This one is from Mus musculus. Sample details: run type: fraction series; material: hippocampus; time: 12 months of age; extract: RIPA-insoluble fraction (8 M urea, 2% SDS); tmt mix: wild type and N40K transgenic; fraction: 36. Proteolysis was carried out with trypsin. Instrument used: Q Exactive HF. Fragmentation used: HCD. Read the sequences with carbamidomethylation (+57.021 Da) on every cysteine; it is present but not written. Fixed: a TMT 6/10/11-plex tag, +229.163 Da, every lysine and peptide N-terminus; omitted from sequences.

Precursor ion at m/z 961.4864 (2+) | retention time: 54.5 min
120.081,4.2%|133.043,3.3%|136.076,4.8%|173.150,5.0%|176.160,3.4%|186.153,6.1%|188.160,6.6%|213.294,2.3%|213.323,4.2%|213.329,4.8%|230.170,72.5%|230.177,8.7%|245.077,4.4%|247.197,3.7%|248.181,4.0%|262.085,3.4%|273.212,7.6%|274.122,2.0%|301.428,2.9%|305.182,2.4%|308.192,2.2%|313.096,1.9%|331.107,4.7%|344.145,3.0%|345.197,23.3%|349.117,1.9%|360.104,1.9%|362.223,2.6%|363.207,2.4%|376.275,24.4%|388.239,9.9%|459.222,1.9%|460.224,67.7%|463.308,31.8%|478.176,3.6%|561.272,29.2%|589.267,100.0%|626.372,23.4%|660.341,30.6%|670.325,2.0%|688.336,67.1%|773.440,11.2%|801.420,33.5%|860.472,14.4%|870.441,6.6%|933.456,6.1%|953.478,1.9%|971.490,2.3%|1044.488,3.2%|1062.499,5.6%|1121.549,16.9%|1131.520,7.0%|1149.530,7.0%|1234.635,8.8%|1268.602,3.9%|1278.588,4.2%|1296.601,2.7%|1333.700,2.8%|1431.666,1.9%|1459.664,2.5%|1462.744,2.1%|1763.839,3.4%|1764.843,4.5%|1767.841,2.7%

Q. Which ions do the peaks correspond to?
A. 376.275 is y1 +K, 463.308 is y2 +S, 626.372 is y3 +Y, 773.440 is y4 +F, 860.472 is y5 +S, 1121.549 is y7 +CT, 1234.635 is y8 +I, 1333.700 is y9 +V, 1462.744 is y10 +E, 345.197 is b1 +D, 460.224 is b2 +D, 589.267 is b3 +E, 688.336 is b4 +V, 801.420 is b5 +I, 1062.499 is b7 +CT, 1149.530 is b8 +S, 1296.601 is b9 +F, 1459.664 is b10 +Y, 670.325 is b4-H2O, 1044.488 is b7-H2O, 1131.520 is b8-H2O, 1278.588 is b9-H2O, 660.341 is a4, 1268.602 is a9, 1431.666 is a10, 245.077 is int(DE), 262.085 is int(CT), 274.122 is int(IC), 331.107 is int(CTS-H2O), 344.145 is int(DEV), 349.117 is int(CTS), 120.081 is F immonium, 133.043 is C(cam) immonium, 136.076 is Y immonium, 230.170 is cleaved tag

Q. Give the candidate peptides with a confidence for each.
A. DDEVICTSFYSK - 99%